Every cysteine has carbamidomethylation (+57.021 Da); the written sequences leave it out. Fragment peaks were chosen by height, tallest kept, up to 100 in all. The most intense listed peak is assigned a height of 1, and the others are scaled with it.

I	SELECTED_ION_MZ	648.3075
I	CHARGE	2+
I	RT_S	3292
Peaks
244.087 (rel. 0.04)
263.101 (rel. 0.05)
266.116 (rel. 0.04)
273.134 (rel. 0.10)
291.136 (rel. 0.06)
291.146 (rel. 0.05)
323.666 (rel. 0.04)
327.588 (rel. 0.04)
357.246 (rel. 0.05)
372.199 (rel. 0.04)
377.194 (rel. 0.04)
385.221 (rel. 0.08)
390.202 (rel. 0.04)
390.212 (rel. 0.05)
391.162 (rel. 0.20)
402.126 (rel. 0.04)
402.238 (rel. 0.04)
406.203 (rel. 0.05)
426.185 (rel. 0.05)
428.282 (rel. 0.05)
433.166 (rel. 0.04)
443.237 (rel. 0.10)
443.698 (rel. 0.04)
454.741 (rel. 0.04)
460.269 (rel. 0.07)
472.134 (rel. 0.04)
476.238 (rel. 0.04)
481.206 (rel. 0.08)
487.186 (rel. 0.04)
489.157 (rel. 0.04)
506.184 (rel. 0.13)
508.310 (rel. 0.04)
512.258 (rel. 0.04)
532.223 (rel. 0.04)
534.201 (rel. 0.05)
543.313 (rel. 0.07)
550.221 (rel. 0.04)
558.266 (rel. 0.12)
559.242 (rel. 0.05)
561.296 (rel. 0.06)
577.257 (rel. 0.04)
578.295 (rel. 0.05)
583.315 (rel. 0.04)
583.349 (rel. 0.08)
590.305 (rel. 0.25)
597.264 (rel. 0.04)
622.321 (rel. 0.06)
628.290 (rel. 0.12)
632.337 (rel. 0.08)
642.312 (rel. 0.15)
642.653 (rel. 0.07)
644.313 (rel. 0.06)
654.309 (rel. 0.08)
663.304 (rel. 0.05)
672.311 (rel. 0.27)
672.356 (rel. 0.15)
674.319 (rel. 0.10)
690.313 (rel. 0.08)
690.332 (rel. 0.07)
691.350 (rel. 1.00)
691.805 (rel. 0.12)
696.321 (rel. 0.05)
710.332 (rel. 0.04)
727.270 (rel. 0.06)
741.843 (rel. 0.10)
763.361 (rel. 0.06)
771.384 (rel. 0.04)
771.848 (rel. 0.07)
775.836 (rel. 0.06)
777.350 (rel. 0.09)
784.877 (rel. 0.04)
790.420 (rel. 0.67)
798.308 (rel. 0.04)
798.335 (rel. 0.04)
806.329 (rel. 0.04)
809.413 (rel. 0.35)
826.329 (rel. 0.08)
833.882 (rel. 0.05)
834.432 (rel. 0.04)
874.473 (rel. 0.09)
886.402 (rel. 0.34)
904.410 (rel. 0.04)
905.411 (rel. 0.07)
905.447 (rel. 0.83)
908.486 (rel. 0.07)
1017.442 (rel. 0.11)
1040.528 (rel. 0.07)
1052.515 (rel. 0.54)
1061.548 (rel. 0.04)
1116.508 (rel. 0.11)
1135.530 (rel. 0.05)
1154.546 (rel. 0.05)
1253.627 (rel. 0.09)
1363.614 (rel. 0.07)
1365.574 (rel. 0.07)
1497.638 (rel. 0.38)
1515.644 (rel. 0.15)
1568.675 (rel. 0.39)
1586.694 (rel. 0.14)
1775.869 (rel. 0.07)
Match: NEFDVTMGNIR
Probability correct: 0.99
Calculated mass: 1294.5976 Da; Error: +2.2 ppm; Intensity explained: 35%; Backbone bonds with an ion: 5 of 10; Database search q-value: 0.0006; Observed mass: 1294.600 Da; Residues whose order the peaks leave open: N1-E2, M7-R11
Annotation:
mz,ion
385.221,y3-17
391.162,b3
489.157,b4-17
506.184,b4
590.305,y5
674.319,y6-17
691.350,y6
790.420,y7
905.447,y8
1052.515,y9

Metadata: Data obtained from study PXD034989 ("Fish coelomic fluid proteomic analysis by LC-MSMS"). Digestion was done with trypsin. Data acquired on timsTOF Pro.